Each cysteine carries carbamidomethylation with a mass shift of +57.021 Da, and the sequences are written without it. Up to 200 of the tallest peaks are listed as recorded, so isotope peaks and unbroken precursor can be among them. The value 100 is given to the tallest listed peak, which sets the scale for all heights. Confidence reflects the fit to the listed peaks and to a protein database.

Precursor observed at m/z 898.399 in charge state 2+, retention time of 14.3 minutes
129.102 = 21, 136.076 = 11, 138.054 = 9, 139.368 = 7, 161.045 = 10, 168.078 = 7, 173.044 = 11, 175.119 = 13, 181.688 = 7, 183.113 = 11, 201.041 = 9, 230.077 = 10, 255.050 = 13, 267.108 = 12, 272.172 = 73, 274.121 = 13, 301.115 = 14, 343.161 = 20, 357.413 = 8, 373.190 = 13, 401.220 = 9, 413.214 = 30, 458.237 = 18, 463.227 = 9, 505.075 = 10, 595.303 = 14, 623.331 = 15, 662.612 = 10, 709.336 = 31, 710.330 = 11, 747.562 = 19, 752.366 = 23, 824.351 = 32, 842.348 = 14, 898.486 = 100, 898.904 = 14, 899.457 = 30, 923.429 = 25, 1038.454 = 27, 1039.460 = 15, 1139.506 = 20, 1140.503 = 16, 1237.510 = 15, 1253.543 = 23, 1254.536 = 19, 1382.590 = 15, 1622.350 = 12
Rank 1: LNDAENTDVDNHGEPR (prob. 0.99)
Calculated mass: 1794.7769 Da
Bonds covered: 13 of 15
Protein match: Protein phosphatase, putative (PF3D7_1127000, Q8II93)
Position in protein: 5-20
Taxon: Plasmodium falciparum
Residues the ladder does not order: L1-D3
Ion assignments: 175.119 [y1]; 230.077 [int(ND)]; 272.172 [y2]; 301.115 [int(NDA)]; 343.161 [b3]; 401.220 [y3]; 458.237 [y4]; 595.303 [y5]; 709.336 [y6]; 824.351 [y7]; 923.429 [y8]; 1038.454 [y9]; 1039.460 [y9 13C]; 1139.506 [y10]; 1140.503 [y10 13C]; 1253.543 [y11]; 1254.536 [y11 13C]; 1382.590 [y12]

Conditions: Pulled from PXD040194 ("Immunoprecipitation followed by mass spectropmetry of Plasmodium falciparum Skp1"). Sample: Plasmodium falciparum 3D7. The study characterises Cullin-RING E3 ubiquitin ligases of the malaria parasite Plasmodium falciparum. Digestion enzyme: trypsin. Fragment spectra were generated by HCD and measured on Q Exactive HF.